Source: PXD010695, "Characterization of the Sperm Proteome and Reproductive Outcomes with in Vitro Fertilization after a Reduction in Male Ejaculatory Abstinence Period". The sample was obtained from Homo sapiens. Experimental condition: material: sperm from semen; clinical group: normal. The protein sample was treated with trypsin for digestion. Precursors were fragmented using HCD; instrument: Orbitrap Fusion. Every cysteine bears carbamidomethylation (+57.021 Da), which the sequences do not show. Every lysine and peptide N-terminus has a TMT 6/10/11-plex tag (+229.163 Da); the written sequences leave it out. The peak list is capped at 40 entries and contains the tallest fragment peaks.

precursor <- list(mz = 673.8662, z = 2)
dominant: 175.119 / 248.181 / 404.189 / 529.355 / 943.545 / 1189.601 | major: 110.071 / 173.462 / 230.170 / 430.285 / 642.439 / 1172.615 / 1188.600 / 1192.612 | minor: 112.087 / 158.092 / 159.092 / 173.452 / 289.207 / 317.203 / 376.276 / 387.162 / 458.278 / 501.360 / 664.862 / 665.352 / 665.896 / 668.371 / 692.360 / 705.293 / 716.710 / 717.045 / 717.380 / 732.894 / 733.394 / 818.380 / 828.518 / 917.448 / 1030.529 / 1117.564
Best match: SLVIWDNDR
Assignment confidence: 0.99
Lower-ranked matches: none found
PTMs: only the fixed ones
Calculated mass: 1345.7193 Da
Mass error: -1.1 ppm
Explained intensity: 58%
Bonds covered: 7 of 8
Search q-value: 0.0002
Protein match: Retinoid-binding protein 7 (RBP7, Q96R05)
Residues: 85-93
Species: Homo sapiens
Precursor neutral mass: 1345.718 Da
Order taken from the database: N7-D8
Identified fragments: 175.12 y(1), 404.19 y(3), 529.36 b(3), 943.55 b(6), 642.44 b(4), 230.17 cleaved tag, 430.29 b(2), 1172.62 b(8), 317.20 b(1), 818.38 y(6), 705.29 y(5), 917.45 y(7), 1030.53 y(8), 159.09 imm W, 665.35 p-NH3²⁺, 664.86 p-H2O²⁺, 501.36 a(3), 828.52 b(5), 387.16 y(3)-NH3, 158.09 y(1)-NH3, 289.21 a(1), 112.09 imm R-NH3